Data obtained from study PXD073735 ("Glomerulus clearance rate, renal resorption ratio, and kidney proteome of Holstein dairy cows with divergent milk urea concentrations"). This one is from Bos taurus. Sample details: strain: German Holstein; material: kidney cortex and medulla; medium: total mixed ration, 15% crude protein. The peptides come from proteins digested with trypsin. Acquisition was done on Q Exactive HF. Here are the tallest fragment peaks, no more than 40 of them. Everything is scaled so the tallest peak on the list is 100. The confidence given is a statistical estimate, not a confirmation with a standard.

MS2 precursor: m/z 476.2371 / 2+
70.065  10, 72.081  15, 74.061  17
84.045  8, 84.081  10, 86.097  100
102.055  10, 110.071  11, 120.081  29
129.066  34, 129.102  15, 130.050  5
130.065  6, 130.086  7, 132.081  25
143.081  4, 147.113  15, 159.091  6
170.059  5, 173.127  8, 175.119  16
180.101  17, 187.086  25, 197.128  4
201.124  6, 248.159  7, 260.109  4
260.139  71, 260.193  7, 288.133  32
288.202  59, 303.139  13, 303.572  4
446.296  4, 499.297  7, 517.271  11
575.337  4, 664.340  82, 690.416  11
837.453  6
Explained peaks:
- a1+, 74.061
- imm L/I, 86.097
- imm F, 120.081
- imm W, 159.091
- y1+, 175.119
- a2+, 260.139
- b2+, 288.133
- y2+, 288.202
- y4+, 517.271
- y5+, 664.340
Top candidate: TWFNDLR [0.95]
Mods: none; Chemical formula: C44H62N12O12; Intensity explained: 58%; Bond coverage: 4 of 6; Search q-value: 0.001; Order not shown by the fragments: T1-W2, N4-D5